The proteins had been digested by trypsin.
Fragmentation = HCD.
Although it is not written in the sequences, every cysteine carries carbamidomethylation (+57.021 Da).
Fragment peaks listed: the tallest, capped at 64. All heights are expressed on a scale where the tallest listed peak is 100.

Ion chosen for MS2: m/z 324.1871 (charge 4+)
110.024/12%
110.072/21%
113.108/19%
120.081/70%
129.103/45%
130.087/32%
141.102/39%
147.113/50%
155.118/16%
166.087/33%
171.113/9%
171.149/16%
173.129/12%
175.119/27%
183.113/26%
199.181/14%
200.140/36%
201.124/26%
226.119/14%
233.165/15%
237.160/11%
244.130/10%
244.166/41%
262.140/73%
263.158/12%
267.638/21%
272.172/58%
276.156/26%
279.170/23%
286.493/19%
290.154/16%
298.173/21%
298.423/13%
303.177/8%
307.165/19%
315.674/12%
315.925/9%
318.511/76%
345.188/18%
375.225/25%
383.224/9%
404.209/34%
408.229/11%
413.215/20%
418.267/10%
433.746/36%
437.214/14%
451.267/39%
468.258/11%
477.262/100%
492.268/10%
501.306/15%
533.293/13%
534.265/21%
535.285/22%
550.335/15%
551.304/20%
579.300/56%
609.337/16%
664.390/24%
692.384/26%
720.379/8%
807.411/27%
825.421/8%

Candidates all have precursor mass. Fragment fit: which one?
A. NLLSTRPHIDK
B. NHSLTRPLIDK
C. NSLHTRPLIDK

The peptide is NLLSTRPHIDK (A).

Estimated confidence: near certain
Ion assignments: {"110.072": "imm H", "129.103": "y1-H2O", "130.087": "y1-NH3", "147.113": "y1", "200.140": "a2", "244.130": "y2-H2O", "262.140": "y2", "318.511": "y8 3+", "345.188": "internal STR", "375.225": "y3", "383.224": "y6 2+", "433.746": "y7 2+", "468.258": "y8-H2O 2+", "477.262": "y8 2+", "492.268": "internal TRPH", "609.337": "y5"}